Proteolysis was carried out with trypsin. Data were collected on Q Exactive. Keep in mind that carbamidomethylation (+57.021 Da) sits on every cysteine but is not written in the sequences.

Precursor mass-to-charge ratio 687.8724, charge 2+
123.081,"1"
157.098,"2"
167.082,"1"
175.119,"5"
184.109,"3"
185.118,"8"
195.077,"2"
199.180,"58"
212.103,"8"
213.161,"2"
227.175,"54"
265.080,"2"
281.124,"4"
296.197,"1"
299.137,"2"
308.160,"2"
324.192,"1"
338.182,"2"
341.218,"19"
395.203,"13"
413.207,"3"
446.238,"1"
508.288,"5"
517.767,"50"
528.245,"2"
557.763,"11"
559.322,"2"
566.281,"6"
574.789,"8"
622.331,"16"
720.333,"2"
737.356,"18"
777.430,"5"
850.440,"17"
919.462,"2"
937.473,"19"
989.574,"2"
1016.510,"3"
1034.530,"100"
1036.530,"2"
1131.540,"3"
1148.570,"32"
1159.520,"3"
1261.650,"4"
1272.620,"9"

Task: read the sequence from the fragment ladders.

A neutral mass of 1373.730 Da follows from the precursor at m/z 687.8724 with charge 2+.

The y ladder begins at 19.018 (water plus a proton) and is read from the C-terminus:
y1 175.119: +156.101 = R
y2 338.182: +163.063 = Y
y3 395.203: +57.021 = G
y4 508.288: +113.085 = L/I
y5 622.331: +114.043 = N
y6 737.356: +115.025 = D
y7 850.440: +113.084 = L/I
y8 937.473: +87.033 = S
y9 1034.530: +97.057 = P
y10 1148.570: +114.040 = N
y11 1261.650: +113.080 = L/I
Delta mass, final y ion to intact peptide (MH+): 113.09 = L/I

From a start of one proton (1.007), the b ions read from the N-terminal end:
b2 227.175: +226.168 = possibly L/I + L/I
b3 341.218: +114.043 = N

The assignment is ILNPSLDNLGYR, and calculation gives its mass as 1373.730 Da. The steps do not tell L from I, so the letters chosen there are not shown by the ladders.

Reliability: 0.99
Ions assigned: y1 at 175.12, NP-28 internal at 184.11, a2 at 199.18, NP internal at 212.10, b2 at 227.18, NPS-18 internal at 281.12, NPS internal at 299.14, b3-17 at 324.19, y2 at 338.18, b3 at 341.22, y3 at 395.20, y4 at 508.29, y9^2 at 517.77, y10^2 at 574.79, y5 at 622.33, y6-17 at 720.33, y6 at 737.36, y7 at 850.44, y8-18 at 919.46, y8 at 937.47, y9-18 at 1016.51, y9 at 1034.53, y10-17 at 1131.54, y10 at 1148.57, y11 at 1261.65